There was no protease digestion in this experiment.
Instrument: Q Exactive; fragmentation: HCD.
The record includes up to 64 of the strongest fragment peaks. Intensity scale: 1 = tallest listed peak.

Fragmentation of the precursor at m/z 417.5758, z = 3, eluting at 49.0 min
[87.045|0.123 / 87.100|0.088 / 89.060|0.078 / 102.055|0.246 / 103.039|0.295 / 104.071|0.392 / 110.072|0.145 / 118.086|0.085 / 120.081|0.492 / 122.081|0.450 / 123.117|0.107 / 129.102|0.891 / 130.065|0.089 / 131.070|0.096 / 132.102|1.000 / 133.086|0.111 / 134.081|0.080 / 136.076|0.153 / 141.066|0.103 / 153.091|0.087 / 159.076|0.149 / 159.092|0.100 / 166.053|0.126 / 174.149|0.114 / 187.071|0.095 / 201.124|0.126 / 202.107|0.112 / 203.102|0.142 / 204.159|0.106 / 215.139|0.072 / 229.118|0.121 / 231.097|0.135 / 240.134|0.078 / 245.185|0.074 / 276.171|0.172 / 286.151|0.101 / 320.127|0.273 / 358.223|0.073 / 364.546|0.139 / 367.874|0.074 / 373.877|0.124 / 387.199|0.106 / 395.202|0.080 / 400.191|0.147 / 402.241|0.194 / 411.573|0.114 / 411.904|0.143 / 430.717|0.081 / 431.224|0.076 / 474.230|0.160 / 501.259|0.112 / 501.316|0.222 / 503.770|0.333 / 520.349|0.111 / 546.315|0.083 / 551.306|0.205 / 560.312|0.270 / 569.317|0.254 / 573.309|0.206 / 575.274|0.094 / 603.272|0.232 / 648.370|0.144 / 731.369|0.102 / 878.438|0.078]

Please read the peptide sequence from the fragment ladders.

The neutral mass of the precursor (m/z 417.5758, 3+) is 1249.706 Da.

y ions, from the C-terminus, starting at water plus a proton (19.018):
y1 132.102: +113.084 = L/I
y2 245.185: +113.083 = L/I
y4 520.349: +275.164 = tentatively F + K, order unknown
Intact peptide (MH+) less the final y ion: 730.36 = a stretch that the mass alone does not identify

The b-ion series, read from the N-terminus, with a start of 1.007 (one proton):
b2 286.151: +285.144 = tentatively E + R, or V + W, order unknown
b3 387.199: +101.048 = T
b4 474.230: +87.031 = S
b5 603.272: +129.042 = E
b6 731.369: +128.097 = K
b7 878.438: +147.069 = F
From the last b ion up to MH+ less water: 354.26 = a stretch that the mass alone does not identify

The complement of y 245.185 lies 128.10 from b 878.438: K

So far the sequence reads [285.144 Da]TSEKFKLL, with masses in place of the unread parts. L stands for leucine or isoleucine, which have the same mass.

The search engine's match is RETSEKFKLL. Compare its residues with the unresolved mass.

- RE: calculated 285.144, observed 285.144
The whole peptide comes to 1249.703 Da, against 1249.706 measured.

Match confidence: high, 99%
Labelled peaks: 132.102 [y1] | 120.081 [F immonium] | 503.770 [b8 2+] | 560.312 [b9 2+] | 102.055 [E immonium] | 603.272 [b5] | 551.306 [b9-H2O 2+] | 474.230 [b4] | 411.904 [precursor-NH3 3+] | 411.573 [precursor-H2O 3+] | 520.349 [y4] | 387.199 [b3] | 731.369 [b6] | 286.151 [b2] | 430.717 [b7-H2O 2+] | 878.438 [b7] | 245.185 [y2]